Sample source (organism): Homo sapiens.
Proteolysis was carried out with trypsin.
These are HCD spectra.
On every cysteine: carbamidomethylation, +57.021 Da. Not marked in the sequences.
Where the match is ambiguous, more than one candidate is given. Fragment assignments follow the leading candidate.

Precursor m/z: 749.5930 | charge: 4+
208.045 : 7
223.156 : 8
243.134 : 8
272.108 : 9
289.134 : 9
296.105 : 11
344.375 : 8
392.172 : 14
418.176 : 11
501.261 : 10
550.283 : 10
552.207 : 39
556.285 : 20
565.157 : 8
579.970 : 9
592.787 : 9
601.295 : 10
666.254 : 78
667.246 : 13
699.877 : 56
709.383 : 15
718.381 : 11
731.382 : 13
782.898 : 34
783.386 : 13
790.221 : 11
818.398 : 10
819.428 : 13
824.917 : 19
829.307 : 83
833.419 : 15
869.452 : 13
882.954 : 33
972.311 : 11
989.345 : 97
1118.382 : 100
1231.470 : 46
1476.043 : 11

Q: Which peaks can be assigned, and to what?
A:
- 392.172: y3 +GCR
- 552.207: y4 +C
- 666.254: y5 +N
- 829.307: y6 +Y
- 989.345: y7 +C
- 1118.382: y8 +E
- 1231.470: y9 +L
- 289.134: b2 +CK
- 418.176: b3 +E
- 731.382: b6 +VTL
- 556.285: b9++ +HKD
- 718.381: b13++
- 782.898: b14++ +E
- 833.419: b15++ +T
- 882.954: b16++ +V
- 972.311: y7-NH3
- 272.108: b2-NH3
- 824.917: b15-NH3++
- 243.134: internal-LE

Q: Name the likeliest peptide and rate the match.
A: CKEVTLHKDGPLGETVLECYNCGCR
Assignment confidence: secure, 99%
Alternatives: none found

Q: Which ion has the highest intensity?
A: The signal at m/z 1118.382 is annotated y8: the last 8 residues (ECYNCGCR), charge 1+.

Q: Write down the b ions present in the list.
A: b2, b3, b6, b9, b13, b14, b15 and b16.

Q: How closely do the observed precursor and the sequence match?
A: Theoretical m/z = 749.5937, thus error = -0.9 ppm.